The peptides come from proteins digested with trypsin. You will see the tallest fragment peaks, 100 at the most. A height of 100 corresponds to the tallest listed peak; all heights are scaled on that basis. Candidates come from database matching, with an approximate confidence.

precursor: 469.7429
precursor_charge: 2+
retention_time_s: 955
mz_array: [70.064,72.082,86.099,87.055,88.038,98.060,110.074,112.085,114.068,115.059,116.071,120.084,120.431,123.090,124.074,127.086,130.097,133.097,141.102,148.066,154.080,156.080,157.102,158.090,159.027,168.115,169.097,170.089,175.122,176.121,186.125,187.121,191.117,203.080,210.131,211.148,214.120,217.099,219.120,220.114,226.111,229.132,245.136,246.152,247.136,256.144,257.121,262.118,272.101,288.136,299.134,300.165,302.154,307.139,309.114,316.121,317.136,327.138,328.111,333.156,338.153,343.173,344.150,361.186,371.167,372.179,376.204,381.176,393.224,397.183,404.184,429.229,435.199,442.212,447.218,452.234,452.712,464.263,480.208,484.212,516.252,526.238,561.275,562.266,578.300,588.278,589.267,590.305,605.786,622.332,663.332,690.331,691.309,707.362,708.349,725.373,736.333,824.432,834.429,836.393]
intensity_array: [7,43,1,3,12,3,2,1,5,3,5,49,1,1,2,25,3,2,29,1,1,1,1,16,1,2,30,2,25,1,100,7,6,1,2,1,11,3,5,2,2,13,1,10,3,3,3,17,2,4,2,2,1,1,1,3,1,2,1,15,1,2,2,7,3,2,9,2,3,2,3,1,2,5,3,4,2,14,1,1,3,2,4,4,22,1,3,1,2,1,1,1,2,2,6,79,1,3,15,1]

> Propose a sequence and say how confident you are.
* NVFNAFAR (confident)

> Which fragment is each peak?
175.12 y1, 246.15 y2, 393.22 y3, 464.26 y4, 578.30 y5, 725.37 y6, 824.43 y7, 214.12 b2, 361.19 b3, 158.09 y1-NH3, 229.13 y2-NH3, 376.20 y3-NH3, 447.22 y4-NH3, 561.28 y5-NH3, 708.35 y6-NH3, 343.17 b3-H2O, 344.15 b3-NH3, 87.06 a1, 186.13 a2, 262.12 internal-FN, 333.16 internal-FNA, 72.08 imm V, 112.09 imm R-NH3, 120.08 imm F

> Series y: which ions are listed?
y1, y2, y3, y4, y5, y6 and y7.

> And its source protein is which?
Mitochondrial 2-oxoglutarate/malate carrier protein-like (LOC412424, A0A7M7GM89), residues 136 to 143.

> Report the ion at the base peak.
The ion a2 accounts for m/z 186.125: the first 2 residues (NV), charge 1+, minus CO.